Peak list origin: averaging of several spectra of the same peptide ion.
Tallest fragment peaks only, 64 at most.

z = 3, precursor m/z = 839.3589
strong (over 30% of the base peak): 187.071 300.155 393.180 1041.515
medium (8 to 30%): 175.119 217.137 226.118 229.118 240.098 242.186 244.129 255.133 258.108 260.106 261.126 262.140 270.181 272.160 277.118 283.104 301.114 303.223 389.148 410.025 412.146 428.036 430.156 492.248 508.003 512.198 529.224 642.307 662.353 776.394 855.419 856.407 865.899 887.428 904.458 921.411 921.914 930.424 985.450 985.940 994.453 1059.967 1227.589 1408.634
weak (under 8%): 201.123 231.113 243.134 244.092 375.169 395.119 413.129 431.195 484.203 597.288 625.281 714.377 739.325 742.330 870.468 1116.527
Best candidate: DALMQEY(ph)DDKWHQNGLVMDK [firm]
PTMs: phosphorylation on Y7 | Intensity explained: 47% | Protein match: Aminopeptidase N (pepN, P04825)
Peak labels: b_3 = 300.155; b_2 = 187.071; y_3 = 393.180; y_9 = 1041.515; y_2 = 262.140; int(MQ) = 260.106; y_4 = 492.248; a_3 = 272.160; y_2-18 = 244.129; y_8 = 904.458; int(GLV) = 270.181; y_10 = 1227.589; int(QE) = 258.108; y_8-17 = 887.428; int(MQE) = 389.148; y_6 = 662.353; y_7 = 776.394; int(QE-18) = 240.098; b_4 = 431.195; int(VM) = 231.113; y_3-18 = 375.169

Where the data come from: Source organism: Escherichia coli. Fragment ions were generated by HCD.